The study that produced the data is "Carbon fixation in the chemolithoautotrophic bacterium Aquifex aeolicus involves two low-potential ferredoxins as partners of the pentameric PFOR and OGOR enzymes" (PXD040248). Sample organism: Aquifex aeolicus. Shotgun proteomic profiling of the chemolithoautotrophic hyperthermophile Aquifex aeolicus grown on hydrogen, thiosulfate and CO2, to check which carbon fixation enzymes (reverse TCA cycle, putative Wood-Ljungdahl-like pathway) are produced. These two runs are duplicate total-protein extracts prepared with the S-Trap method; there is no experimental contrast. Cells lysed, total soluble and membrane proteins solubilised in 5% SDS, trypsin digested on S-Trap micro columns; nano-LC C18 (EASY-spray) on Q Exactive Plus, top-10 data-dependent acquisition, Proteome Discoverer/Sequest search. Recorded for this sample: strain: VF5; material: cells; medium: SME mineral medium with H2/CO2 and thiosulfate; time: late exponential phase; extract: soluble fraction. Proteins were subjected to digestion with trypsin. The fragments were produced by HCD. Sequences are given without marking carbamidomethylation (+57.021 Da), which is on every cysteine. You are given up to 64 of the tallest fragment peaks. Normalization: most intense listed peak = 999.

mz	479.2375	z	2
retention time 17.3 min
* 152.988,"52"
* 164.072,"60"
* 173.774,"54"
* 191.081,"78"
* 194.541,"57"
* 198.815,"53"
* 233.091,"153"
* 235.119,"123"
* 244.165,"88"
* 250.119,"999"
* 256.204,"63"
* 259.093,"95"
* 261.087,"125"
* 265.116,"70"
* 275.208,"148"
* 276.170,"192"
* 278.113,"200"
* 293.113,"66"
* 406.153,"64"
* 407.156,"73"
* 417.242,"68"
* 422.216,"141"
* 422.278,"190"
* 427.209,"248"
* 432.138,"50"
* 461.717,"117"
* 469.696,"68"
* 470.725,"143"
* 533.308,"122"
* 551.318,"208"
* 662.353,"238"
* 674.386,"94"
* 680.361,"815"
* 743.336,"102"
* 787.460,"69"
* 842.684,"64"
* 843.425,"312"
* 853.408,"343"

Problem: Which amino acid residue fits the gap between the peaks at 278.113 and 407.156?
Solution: The gap amounts to 129.043; the matching residue is glutamate (E) at residue mass 129.043.

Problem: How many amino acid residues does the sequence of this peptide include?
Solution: A total of 7 residues.

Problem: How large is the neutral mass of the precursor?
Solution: Take the m/z, subtract 1.00728, multiply what remains by 2, and you get 956.460 Da.

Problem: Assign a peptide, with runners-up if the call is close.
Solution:
* NYEEFKK (confident)

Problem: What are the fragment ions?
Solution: a2 = 250.119, int EE = 259.093, b2-NH3 = 261.087, int YE-CO = 265.116, y2 = 275.208, int FK = 276.170, b2 = 278.113, int YE = 293.113, b3 = 407.156, y6++ = 422.216, y3 = 422.278, precursor-NH3++ = 470.725, y4-H2O = 533.308, y4 = 551.318, y5-H2O = 662.353, y5 = 680.361, y6 = 843.425

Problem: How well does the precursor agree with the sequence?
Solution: Theoretical m/z 479.2374; mass error +0.1 ppm.

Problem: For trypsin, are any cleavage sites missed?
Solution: 1; cleavage was missed after K6.

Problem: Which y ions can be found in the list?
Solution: y2, y3, y4, y5 and y6.

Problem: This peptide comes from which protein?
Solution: Peroxiredoxin (aq_858, O67024), residues 59 to 65.